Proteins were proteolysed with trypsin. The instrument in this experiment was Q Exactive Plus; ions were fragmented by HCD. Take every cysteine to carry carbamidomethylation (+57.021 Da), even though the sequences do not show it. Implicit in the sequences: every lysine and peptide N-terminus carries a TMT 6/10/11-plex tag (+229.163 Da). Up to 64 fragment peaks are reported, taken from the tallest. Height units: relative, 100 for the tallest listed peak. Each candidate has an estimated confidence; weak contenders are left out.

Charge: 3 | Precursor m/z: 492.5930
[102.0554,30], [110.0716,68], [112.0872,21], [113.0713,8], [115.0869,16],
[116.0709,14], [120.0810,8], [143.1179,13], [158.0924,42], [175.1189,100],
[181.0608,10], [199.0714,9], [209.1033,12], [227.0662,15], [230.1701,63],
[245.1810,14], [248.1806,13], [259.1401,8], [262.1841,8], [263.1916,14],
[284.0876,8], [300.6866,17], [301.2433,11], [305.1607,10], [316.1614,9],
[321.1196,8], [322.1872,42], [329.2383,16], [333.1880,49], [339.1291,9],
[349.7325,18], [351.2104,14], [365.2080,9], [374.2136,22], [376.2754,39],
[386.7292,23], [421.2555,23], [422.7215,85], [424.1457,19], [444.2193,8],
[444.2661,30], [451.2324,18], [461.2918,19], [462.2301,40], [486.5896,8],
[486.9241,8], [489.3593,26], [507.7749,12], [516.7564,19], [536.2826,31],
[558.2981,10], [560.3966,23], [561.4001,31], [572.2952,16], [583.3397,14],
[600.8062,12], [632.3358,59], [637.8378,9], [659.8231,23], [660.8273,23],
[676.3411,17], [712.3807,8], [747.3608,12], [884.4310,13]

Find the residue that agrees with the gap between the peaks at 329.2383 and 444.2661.
The gap amounts to 115.0278; the matching residue is aspartate (D) at residue mass 115.0269.

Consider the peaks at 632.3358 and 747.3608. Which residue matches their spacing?
The two peaks differ by 115.0250; this matches aspartate (D), residue mass 115.0269.

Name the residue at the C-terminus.
The residue is arginine (R).

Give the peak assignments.
175.1189: y1+ +R
333.1880: y3+ +GT
462.2301: y4+ +E
632.3358: y6+ +GI
747.3608: y7+ +D
516.7564: y9++ +RE
329.2383: b1+ +V
444.2661: b2+ +D
300.6866: b3++ +R
365.2080: b4++ +E
422.7215: b5++ +D
451.2324: b6++ +G
507.7749: b7++ +I
572.2952: b8++ +E
600.8062: b9++ +G
158.0924: y1-NH3+
259.1401: y2-NH3+
316.1614: y3-NH3+
444.2193: y4-H2O+
583.3397: b3-NH3+
712.3807: b4-NH3+
884.4310: b6-NH3+
301.2433: a1+
486.5896: precursor-H2O+++
102.0554: imm(E)
112.0872: imm(R-NH3)
230.1701: cleaved tag
486.9241: precursor-H2O+++ isotope

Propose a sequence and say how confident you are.
VDREDGIEGTR (confidence 0.99)

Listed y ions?
y1, y3, y4, y6, y7 and y9.

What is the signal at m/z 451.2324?
m/z 451.2324 is b6++: the first 6 residues (VDREDG), charge 2+.

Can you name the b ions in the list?
b1, b2, b3, b4, b5, b6, b7, b8 and b9.

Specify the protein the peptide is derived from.
BRCA1-A complex subunit RAP80 (Uimc1, Q5U5Q9), residues 596 to 606.